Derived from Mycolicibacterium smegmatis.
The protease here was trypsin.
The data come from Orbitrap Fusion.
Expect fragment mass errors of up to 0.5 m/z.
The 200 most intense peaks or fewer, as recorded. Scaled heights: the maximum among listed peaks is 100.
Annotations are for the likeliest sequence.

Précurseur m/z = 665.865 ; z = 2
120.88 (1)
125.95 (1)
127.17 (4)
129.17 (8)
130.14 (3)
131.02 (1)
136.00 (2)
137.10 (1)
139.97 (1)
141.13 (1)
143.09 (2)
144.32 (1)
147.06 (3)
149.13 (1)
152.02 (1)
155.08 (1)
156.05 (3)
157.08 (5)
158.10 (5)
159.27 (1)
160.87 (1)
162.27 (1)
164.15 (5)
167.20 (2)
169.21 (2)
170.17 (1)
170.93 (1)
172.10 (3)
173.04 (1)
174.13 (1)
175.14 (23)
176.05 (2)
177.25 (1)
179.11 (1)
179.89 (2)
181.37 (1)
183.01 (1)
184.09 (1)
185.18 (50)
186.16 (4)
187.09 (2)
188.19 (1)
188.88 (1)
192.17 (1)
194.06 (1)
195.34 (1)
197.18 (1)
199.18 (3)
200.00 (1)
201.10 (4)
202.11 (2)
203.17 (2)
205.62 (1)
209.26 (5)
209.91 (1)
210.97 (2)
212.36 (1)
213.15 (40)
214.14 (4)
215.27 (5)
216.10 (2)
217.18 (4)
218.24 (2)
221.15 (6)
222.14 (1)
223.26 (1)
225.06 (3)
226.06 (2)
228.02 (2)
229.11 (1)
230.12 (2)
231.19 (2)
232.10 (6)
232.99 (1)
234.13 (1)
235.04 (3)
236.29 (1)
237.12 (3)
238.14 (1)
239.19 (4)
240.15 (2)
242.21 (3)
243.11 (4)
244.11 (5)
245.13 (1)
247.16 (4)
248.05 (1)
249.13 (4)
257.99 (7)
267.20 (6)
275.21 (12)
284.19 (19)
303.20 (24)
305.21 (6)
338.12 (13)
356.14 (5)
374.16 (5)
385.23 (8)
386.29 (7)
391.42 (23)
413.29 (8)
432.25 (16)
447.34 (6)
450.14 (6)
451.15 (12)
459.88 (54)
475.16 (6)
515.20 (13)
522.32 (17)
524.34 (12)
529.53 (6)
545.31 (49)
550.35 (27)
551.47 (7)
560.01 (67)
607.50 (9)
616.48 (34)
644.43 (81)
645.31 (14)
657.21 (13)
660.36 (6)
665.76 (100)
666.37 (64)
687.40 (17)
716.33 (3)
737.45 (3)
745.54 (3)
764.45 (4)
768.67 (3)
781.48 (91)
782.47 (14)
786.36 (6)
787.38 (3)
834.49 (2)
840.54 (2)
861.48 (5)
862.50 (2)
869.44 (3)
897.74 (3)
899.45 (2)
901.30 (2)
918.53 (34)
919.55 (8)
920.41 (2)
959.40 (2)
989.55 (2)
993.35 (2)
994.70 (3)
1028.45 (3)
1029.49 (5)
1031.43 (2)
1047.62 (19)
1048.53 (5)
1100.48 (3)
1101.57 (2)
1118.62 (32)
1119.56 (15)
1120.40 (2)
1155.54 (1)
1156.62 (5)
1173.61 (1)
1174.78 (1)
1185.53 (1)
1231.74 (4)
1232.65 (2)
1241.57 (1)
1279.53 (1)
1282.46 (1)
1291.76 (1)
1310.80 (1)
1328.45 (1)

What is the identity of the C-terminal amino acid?
Arginine, i.e. R.

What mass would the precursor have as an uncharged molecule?
Mass (neutral) 1329.715 Da, computed as (m/z − 1.00728) × 2.

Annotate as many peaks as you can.
y1 +R	175.14
y2 +G	232.10
y3 +A	303.20
y4 +E	432.25
y5 +L	545.31
y6 +V	644.43
y7 +H	781.48
y7++	391.42
y8 +H	918.53
y8++	459.88
y9 +E	1047.62
y9++	524.34
y10 +A	1118.62
y10++	560.01
y11 +I	1231.74
y11++	616.48
b2 +VI	213.15
b3 +A	284.19
b4 +E	413.29
b5 +H	550.35
b6 +H	687.40
b8 +VL	899.45
b11 +EAG	1156.62
y7-NH3	764.45
y9-H2O	1029.49
y11-H2O++	607.50
a2	185.18
a4	385.23
a5	522.32
y9-H2O++ or b9++	515.20
precursor-H2O++	657.21
b5 iso1	551.47
y6 iso1	645.31
y7 iso1	782.47
y8 iso1	919.55
y9 iso1	1048.53
y10 iso1	1119.56
y11 iso1	1232.65

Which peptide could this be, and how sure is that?
VIAEHHVLEAGR (very strong)

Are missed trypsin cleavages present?
Zero.

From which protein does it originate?
Transcriptional regulator, GntR family protein, putative (MSMEG_6639, A0R6R0), residues 193 to 204.

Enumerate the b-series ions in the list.
b2, b3, b4, b5, b6, b8 and b11.